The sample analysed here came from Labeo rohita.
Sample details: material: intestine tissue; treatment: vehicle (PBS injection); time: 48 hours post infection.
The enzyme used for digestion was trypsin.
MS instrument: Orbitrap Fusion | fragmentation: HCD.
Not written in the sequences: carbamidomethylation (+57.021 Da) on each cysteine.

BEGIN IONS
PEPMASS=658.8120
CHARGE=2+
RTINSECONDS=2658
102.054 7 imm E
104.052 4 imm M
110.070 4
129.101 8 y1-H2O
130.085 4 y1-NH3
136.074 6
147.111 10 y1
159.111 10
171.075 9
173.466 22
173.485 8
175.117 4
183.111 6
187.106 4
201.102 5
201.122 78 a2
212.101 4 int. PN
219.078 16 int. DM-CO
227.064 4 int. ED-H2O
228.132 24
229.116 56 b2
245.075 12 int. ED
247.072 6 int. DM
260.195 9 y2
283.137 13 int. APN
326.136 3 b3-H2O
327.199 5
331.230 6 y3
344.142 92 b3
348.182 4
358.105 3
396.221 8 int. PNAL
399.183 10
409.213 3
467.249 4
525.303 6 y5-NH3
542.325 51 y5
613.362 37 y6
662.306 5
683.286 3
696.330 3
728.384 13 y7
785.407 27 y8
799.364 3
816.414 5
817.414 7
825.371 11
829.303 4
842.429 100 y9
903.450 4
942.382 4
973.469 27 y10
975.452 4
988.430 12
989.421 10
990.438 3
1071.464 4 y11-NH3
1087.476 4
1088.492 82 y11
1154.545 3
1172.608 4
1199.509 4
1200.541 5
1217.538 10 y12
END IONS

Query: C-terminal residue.
K (lysine).

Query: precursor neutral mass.
Subtract 1.00728 from the m/z and multiply the result by 2: 1315.609 Da.

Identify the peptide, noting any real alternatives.
VEDMGGDAPNALK
Estimated confidence: 99%
Probable second peptide in the scan: INVYYNEASGGK (2+), giving b2 228.132, b3 327.199, y4 348.182, y7 662.306, y8 825.371, y9 988.430